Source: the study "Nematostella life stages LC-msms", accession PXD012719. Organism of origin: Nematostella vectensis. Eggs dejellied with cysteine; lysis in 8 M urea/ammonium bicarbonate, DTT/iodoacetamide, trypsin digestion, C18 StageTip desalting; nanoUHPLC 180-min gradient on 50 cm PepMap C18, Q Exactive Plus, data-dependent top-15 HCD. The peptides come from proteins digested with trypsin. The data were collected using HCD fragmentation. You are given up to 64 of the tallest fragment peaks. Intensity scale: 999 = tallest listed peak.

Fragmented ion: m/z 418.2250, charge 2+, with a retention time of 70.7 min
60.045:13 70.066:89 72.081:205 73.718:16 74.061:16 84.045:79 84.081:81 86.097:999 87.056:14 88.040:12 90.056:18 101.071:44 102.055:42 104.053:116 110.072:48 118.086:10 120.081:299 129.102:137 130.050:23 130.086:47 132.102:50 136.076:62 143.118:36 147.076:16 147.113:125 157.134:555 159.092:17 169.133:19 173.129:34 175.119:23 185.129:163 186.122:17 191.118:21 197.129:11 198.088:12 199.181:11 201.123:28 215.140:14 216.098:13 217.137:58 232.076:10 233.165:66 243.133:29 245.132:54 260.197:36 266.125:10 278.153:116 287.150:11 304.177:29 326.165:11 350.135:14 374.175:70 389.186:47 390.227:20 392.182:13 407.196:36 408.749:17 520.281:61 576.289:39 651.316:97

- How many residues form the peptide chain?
  Length: 7 residues.

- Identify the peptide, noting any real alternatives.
  ALMLEMK
Chance of being right: 98%

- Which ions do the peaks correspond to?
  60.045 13 unassigned
70.066 89 unassigned
72.081 205 unassigned
73.718 16 unassigned
74.061 16 unassigned
84.045 79 Imm-E-H2O
84.081 81 Imm-K-NH3
86.097 999 Imm-L/I
87.056 14 unassigned
88.040 12 unassigned
90.056 18 unassigned
101.071 44 unassigned
102.055 42 Imm-E
104.053 116 Imm-M
110.072 48 unassigned
118.086 10 unassigned
120.081 299 unassigned
129.102 137 y1-H2O
130.050 23 unassigned
130.086 47 y1-NH3
132.102 50 unassigned
136.076 62 unassigned
143.118 36 unassigned
147.076 16 unassigned
147.113 125 y1
157.134 555 a2
159.092 17 unassigned
169.133 19 unassigned
173.129 34 unassigned
175.119 23 unassigned
185.129 163 b2
186.122 17 unassigned
191.118 21 unassigned
197.129 11 unassigned
198.088 12 unassigned
199.181 11 unassigned
201.123 28 unassigned
215.140 14 internal LE-CO
216.098 13 unassigned
217.137 58 internal LM-CO
232.076 10 unassigned
233.165 66 unassigned
243.133 29 internal LE
245.132 54 internal LM
260.197 36 unassigned
266.125 10 unassigned
278.153 116 y2
287.150 11 unassigned
304.177 29 unassigned
326.165 11 y5++
350.135 14 unassigned
374.175 70 internal MLE
389.186 47 y3-H2O
390.227 20 unassigned
392.182 13 unassigned
407.196 36 y3
408.749 17 unassigned
520.281 61 y4
576.289 39 unassigned
651.316 97 y5